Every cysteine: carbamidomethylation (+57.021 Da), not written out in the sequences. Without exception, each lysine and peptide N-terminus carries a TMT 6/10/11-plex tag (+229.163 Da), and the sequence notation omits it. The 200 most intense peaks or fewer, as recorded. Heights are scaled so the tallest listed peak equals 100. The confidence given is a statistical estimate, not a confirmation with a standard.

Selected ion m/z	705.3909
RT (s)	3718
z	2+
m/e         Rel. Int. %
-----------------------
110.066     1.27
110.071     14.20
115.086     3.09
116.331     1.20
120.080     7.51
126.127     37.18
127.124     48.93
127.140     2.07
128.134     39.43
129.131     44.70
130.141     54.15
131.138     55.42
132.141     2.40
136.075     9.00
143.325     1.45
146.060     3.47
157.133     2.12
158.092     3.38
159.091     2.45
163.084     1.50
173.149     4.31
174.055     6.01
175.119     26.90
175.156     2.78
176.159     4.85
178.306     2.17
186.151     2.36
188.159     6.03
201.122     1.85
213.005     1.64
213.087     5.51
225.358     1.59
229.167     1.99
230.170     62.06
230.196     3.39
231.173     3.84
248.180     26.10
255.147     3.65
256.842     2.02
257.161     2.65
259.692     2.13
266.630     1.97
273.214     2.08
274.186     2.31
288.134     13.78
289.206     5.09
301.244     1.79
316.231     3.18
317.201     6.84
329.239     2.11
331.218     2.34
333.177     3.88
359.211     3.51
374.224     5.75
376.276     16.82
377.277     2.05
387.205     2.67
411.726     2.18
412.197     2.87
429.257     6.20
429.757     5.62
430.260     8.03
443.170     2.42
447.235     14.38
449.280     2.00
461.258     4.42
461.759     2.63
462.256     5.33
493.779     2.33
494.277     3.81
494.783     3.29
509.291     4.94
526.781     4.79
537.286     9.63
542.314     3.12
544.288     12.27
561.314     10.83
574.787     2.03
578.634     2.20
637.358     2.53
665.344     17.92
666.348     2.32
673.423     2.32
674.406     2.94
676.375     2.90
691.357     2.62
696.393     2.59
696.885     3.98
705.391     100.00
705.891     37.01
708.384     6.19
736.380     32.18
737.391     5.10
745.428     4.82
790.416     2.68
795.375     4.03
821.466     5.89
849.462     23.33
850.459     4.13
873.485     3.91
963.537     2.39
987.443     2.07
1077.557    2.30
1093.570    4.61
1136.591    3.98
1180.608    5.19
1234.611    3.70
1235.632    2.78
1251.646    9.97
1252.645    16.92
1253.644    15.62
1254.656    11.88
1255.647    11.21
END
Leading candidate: SGYQALPW(kyn)VR
Confidence: 0.90
Modified residues: oxidation to kynurenine on W8
Formula: C62[13C]4H101N16[15N]O17
Bonds covered: 8 of 9
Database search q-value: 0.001
Peak labels: 126.127 (tag reporter) | 127.124 (tag reporter) | 128.134 (tag reporter) | 129.131 (tag reporter) | 130.141 (tag reporter) | 131.138 (tag reporter) | 132.141 (tag reporter isotope) | 136.075 (imm Y) | 158.092 (y1-NH3) | 159.091 (imm W) | 175.119 (y1) | 230.170 (tag ion) | 231.173 (tag ion isotope) | 257.161 (y2-NH3) | 274.186 (y2) | 289.206 (a1) | 317.201 (b1) | 374.224 (b2) | 387.205 (internal PW(kyn)V) | 447.235 (y3-NH3) | 509.291 (a3) | 537.286 (b3) | 544.288 (y4-NH3) | 561.314 (y4) | 665.344 (b4) | 666.348 (b4 isotope) | 674.406 (y5) | 696.393 (parent-H2O 2+) | 696.885 (parent-NH3 2+) | 705.391 (parent 2+) | 705.891 (parent 2+ isotope) | 708.384 (a5) | 736.380 (b5) | 745.428 (y6) | 821.466 (a6) | 849.462 (b6) | 850.459 (b6 isotope) | 873.485 (y7) | 1093.570 (y9) | 1136.591 (b8)

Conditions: The study covers Homo sapiens and Mus musculus. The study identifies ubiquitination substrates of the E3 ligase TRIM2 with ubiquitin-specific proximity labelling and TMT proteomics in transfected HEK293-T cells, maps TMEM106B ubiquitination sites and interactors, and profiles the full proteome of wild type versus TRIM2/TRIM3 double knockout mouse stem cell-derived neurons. Experimental condition: method: TMT isobaric labelling, high pH reversed-phase fractionation, nanoLC-MS/MS DDA; fraction: fraction 3. Cleaved with trypsin. How were the ions fragmented? By HCD.